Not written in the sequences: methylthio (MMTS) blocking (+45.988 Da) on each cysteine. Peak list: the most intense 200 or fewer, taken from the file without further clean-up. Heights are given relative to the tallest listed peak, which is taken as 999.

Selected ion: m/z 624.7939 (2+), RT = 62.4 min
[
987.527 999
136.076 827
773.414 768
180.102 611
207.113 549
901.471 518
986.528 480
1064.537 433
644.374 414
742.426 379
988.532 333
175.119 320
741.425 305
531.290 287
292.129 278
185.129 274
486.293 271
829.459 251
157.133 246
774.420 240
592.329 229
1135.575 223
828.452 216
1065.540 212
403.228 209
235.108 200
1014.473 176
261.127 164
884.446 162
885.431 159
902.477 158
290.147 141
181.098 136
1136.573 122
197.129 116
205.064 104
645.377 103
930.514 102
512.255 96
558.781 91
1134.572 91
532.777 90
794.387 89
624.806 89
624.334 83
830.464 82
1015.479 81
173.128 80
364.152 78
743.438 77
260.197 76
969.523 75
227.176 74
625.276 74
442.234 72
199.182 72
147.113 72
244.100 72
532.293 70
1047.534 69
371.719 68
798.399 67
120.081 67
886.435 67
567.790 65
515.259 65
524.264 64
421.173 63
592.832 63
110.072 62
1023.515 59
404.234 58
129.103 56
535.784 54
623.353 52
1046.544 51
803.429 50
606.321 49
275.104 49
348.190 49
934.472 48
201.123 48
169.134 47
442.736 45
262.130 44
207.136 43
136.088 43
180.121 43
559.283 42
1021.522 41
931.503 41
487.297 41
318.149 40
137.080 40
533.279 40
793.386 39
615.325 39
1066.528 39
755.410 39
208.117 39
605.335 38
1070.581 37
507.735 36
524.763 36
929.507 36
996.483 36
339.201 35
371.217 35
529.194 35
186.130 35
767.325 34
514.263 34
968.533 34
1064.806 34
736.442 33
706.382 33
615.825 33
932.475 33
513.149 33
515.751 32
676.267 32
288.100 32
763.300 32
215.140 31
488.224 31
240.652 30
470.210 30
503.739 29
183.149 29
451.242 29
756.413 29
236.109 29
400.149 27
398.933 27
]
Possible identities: {"SFECLHPEIK": "probable, 90%"}
PTMs: only the fixed ones; Share of listed intensity explained: 14%; Backbone bonds with an ion: 6 of 9; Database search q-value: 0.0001; Organism: Rattus norvegicus; Observed mass: 1247.573 Da; Stretches of unproven order: S1-F2, L5-H6, P7-E8
Peak annotations: 110.072 [immonium H] | 120.081 [immonium F] | 129.103 [y1-H2O] | 147.113 [y1] | 207.113 [a2] | 208.117 [a2 isotope] | 235.108 [b2] | 236.109 [b2 isotope] | 260.197 [y2] | 364.152 [b3] | 486.293 [y4] | 487.297 [y4 isotope] | 507.735 [y8++] | 513.149 [b4] | 605.335 [y5-H2O] | 606.321 [y5-NH3] | 736.442 [y6] | 763.300 [b6] | 885.431 [y7] | 886.435 [y7 isotope] | 996.483 [y8-H2O] | 1014.473 [y8] | 1015.479 [y8 isotope]
Probably co-isolated: IM(+15.99)GTSPLQIDR [z=2] - 175.119 [y1] | 261.127 [b2] | 290.147 [y2] | 318.149 [b3] | 403.228 [y3] | 531.290 [y4] | 644.374 [y5] | 741.425 [y6] | 929.507 [y8] | 986.528 [y9]

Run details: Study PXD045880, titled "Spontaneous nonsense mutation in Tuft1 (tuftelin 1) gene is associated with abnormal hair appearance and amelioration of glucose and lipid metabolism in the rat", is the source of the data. Species sampled: Rattus norvegicus. Sample details: strain: BXH6 recombinant inbred; material: liver; genotype: Tuft1 nonsense mutant. The digest was prepared with trypsin. Data were collected with HCD fragmentation on Orbitrap Exploris 480.